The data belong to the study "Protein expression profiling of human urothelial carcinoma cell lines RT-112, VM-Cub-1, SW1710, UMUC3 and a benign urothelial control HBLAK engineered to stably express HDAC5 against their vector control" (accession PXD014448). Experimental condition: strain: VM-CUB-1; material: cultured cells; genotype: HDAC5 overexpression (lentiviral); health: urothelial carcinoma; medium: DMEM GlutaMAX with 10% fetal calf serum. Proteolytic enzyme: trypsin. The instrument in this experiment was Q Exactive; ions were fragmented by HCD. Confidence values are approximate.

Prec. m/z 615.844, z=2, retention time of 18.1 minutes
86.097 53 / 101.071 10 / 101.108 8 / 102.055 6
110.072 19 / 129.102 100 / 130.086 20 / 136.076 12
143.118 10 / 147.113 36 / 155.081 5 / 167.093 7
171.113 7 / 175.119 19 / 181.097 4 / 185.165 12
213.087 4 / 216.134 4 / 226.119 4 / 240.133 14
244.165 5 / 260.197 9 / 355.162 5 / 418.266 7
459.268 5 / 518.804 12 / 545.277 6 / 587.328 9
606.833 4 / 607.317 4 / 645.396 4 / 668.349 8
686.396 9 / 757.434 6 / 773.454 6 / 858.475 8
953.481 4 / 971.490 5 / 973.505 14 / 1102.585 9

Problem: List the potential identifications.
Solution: {"KSNQQNLGTIK": 0.99}

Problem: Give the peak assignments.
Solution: 147.113 (y_1) | 260.197 (y_2) | 418.266 (y_4) | 645.396 (y_6) | 773.454 (y_7) | 1102.585 (y_10) | 216.134 (b_2) | 971.490 (b_9) | 129.102 (y_1-H2O) | 130.086 (y_1-NH3) | 953.481 (b_9-H2O) | 101.108 (a_1) | 606.833 (precursor-H2O(2+)) | 86.097 (Imm-L/I) | 101.071 (Imm-Q)